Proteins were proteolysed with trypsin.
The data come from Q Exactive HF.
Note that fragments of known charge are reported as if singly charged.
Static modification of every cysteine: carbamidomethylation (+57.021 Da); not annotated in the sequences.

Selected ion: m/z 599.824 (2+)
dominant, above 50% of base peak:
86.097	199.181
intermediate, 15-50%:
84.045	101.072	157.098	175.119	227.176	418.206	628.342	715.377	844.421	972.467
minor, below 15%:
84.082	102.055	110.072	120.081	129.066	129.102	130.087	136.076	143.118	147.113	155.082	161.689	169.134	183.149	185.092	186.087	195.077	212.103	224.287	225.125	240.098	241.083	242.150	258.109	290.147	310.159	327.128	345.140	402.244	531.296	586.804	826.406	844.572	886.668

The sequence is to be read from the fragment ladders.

Neutral mass 1197.633 Da (precursor m/z 599.824, 2+).

y-ion series, C-terminus onward, starting at 19.018 (water plus a proton):
y1 175.119: +156.101 = R
y2 290.147: +115.028 = D
y? 418.206: +128.059 = a gap (could be Q, or A + G, in either order)
y? 531.296: +113.090 = L/I
y? 628.342: +97.046 = P
y? 715.377: +87.035 = S
y? 844.421: +129.044 = E
y? 972.467: +128.046 = Q
The last y ion falls 226.17 short of MH+, which corresponds to maybe L/I + L/I

From these steps alone: <gap 226.17>QESPL<gap 128.059>DR. Mass does not tell L from I, so L stands for either.

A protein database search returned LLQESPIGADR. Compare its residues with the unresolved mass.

- LL: calculated 226.168, observed 226.17
- GA: calculated 128.059, observed 128.059
Calculated mass 1197.635 Da; observed 1197.633 Da.

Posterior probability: 0.99
Ions assigned: y1 (175.119), y2 (290.147), y4 (418.206), y5 (531.296), y6 (628.342), y7 (715.377), y8 (844.421), y9 (972.467), b2 (227.176), y8-H2O (826.406), a2 (199.181), internal GA (129.066), internal SP-CO (157.098), internal SP (185.092), internal QE-H2O (240.098), internal LQ (242.150), internal QE (258.109), internal QES-H2O (327.128), internal QES (345.140), imm(E-H2O) (84.045), imm(L/I) (86.097), imm(Q) (101.072), imm(E) (102.055)